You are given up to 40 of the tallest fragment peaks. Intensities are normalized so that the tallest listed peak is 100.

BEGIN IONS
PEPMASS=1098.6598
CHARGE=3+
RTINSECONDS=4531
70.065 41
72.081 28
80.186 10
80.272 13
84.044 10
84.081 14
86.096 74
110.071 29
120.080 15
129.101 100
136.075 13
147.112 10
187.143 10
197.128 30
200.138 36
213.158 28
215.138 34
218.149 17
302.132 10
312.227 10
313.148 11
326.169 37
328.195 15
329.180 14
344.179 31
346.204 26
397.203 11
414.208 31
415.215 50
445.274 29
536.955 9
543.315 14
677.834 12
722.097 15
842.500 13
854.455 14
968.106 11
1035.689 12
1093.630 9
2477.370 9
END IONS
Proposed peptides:
1. LTEAKPVDKVKLIKEIKNYIQGINLVQAK - 90%
Chemical formula: C151H261N39O42
Theoretical neutral mass: 3292.9486 Da
Error: +2.7 ppm
Bond coverage: 10 of 28
Protein match: Large ribosomal subunit protein bL12m (MRPL12, P52815)
Protein positions: 134-162
Organism: Homo sapiens
Measured neutral mass: 3292.958 Da
Peak annotations: {"y1 +K": 147.112, "y2 +A": 218.149, "y3 +Q": 346.204, "y4 +V": 445.274, "y8": 842.500, "b2 +LT": 215.138, "b3 +E": 344.179, "b4 +A": 415.215, "b5 +K": 543.315, "b8 +PVD": 854.455, "y1-H2O": 129.101, "y2-H2O": 200.138, "y3-H2O": 328.195, "y3-NH3": 329.180, "b2-H2O": 197.128, "b3-H2O": 326.169, "b4-H2O": 397.203, "a2": 187.143, "internal LV": 213.158, "internal TEA": 302.132, "P immonium": 70.065, "V immonium": 72.081, "E-H2O immonium": 84.044, "K-NH3 immonium": 84.081, "L/I immonium": 86.096, "Y immonium": 136.075}

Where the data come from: Sample: Homo sapiens. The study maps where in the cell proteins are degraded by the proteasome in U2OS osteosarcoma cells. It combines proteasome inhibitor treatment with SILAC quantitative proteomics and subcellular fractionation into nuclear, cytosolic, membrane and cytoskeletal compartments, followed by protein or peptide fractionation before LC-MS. SILAC-labelled U2OS cells treated with proteasome inhibitor or control; subcellular fractionation (cytosol, nucleus, membrane, cytoskeleton, total lysate); protein/peptide fractionation; trypsin digestion; LC-MS/MS on Q Exactive. Experimental condition: strain: U2OS; material: cells; method: SILAC labelling, Q Exactive. Digest: trypsin. The method of fragmentation was HCD.